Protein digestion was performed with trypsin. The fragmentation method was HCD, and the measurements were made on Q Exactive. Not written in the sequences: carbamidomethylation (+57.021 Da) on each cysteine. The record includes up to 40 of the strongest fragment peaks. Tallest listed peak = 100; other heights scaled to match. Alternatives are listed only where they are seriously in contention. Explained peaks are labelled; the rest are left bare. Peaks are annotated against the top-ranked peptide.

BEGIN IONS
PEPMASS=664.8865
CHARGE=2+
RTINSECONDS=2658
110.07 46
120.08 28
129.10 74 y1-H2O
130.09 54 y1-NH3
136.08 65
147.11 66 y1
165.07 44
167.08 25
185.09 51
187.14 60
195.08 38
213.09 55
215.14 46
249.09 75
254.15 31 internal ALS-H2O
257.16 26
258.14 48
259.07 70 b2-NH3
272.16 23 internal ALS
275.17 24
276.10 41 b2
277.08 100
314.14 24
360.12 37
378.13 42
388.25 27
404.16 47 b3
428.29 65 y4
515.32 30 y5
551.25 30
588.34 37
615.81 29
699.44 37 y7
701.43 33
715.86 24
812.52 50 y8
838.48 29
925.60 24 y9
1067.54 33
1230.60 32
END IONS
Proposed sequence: M[Oxidation]QQILALSPALK
Probability correct: 0.99
PTMs: oxidation on M1